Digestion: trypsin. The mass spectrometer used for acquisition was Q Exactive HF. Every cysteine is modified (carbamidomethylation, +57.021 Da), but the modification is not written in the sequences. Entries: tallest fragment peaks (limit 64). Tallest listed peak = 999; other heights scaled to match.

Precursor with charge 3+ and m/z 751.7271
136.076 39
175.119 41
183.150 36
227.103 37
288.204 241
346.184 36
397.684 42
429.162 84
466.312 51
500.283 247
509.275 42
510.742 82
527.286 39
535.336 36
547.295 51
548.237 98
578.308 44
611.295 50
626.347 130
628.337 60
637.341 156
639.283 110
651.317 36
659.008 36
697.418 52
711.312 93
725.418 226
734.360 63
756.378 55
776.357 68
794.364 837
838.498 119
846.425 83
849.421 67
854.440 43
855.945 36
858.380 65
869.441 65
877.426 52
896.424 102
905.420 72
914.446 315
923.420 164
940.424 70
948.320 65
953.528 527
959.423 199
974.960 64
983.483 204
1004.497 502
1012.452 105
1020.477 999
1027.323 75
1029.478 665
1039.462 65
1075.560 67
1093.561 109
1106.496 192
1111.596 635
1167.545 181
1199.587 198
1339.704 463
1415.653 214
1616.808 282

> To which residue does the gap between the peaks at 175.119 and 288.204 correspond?
Difference 113.085, in line with leucine or isoleucine (L/I) (residue mass 113.084).

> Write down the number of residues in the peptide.
It has 19 residues.

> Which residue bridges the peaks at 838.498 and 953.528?
gap=115.030; residue=aspartate (D); residue mass=115.027

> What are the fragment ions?
  136.076 Imm-Y
  175.119 y1
  288.204 y2
  466.312 b4
  500.283 y4
  547.295 b10-H2O²⁺
  626.347 b5
  637.341 y5
  697.418 a6
  725.418 b6
  734.360 y6-NH3
  838.498 b7
  877.426 b15²⁺
  896.424 y7-H2O
  914.446 y7
  953.528 b8
  974.960 b17-NH3²⁺
  983.483 b17²⁺
  1012.452 y8-NH3
  1029.478 y8
  1111.596 b10
  1199.587 y10
  1339.704 b12
  1415.653 y12
  1616.808 b14

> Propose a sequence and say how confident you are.
RPLVCVLDTGIDYNHPDLR 0.90

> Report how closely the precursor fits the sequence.
Calculated m/z 751.7197 implies an error of +9.9 ppm.

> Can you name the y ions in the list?
y1, y2, y4, y5, y7, y8, y10 and y12.

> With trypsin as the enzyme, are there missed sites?
None.